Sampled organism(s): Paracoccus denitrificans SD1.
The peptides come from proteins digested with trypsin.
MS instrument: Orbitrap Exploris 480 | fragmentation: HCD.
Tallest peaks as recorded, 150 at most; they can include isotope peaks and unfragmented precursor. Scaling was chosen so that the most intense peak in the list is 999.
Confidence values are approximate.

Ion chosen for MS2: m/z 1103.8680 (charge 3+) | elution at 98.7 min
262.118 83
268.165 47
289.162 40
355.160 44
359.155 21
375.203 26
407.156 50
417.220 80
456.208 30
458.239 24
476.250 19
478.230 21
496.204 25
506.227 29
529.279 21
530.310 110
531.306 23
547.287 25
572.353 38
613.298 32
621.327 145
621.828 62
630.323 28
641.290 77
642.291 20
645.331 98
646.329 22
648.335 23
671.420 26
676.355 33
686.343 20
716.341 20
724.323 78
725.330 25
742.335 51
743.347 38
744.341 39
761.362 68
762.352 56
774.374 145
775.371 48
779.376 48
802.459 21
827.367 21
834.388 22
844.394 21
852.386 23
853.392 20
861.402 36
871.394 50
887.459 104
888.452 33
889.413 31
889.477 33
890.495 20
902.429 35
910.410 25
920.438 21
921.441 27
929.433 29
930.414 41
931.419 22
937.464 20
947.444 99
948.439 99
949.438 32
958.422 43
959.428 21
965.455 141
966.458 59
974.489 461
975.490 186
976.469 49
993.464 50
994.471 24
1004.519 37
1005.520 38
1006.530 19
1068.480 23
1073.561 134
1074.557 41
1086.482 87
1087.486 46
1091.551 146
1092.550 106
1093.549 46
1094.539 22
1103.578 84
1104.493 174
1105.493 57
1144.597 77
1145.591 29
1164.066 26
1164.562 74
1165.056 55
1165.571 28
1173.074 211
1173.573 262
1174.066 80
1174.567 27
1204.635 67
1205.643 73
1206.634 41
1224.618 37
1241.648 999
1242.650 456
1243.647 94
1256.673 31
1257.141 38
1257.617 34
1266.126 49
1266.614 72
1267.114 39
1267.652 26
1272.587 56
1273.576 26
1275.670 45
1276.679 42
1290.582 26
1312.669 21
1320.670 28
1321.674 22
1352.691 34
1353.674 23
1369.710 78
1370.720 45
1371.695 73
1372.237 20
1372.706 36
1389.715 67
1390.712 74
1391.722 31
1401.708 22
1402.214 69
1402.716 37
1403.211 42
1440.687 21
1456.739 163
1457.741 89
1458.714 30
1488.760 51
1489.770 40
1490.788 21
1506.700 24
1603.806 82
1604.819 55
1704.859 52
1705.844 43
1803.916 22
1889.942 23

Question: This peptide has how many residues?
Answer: A total of 30 residues.

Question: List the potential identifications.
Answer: FNLTATMWPGAETGQTFSQPAVSLEDIQNR
Confidence: very high, 99%
Close rivals: none close

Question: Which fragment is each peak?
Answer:
b2: 262.12
internal PAV: 268.17
y2: 289.16
internal PGAE: 355.16
internal GAET: 359.16
b3: 375.20
y3: 417.22
internal PGAET: 456.21
b4-H2O: 458.24
b4: 476.25
b5-H2O: 529.28
y4: 530.31
b5: 547.29
y11++: 621.33
y11++ isotope: 621.83
b6-H2O: 630.32
y5: 645.33
y5 isotope: 646.33
b6: 648.34
y12-H2O++: 676.36
b7-H2O: 761.36
b7-NH3: 762.35
y6: 774.37
y6 isotope: 775.37
b7: 779.38
y7: 887.46
a8: 937.46
b8-H2O: 947.44
b8: 965.46
b8 isotope: 966.46
y8: 974.49
y8 isotope: 975.49
y9: 1073.56
y9 isotope: 1074.56
y10: 1144.60
y10 isotope: 1145.59
y22-H2O++: 1164.07
y22-NH3++: 1164.56
y22-NH3++ isotope: 1165.06
y22++: 1173.07
y22++ isotope: 1173.57
y22++ 2nd isotope: 1174.07
y22++ 3rd isotope: 1174.57
y11-NH3: 1224.62
y11: 1241.65
y11 isotope: 1242.65
y11 2nd isotope: 1243.65
y12-NH3: 1352.69
y12: 1369.71
y12 isotope: 1370.72
y13: 1456.74
y13 isotope: 1457.74
y14: 1603.81
y14 isotope: 1604.82
y15: 1704.86
y17: 1889.94

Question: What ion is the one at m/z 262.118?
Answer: At m/z 262.118: b2, corresponding to the first 2 residues (FN), charge 1+.

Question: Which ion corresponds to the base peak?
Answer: m/z 1241.648 represents y11, namely the last 11 residues (PAVSLEDIQNR), charge 1+.

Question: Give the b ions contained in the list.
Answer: b2, b3, b4, b5, b6, b7 and b8.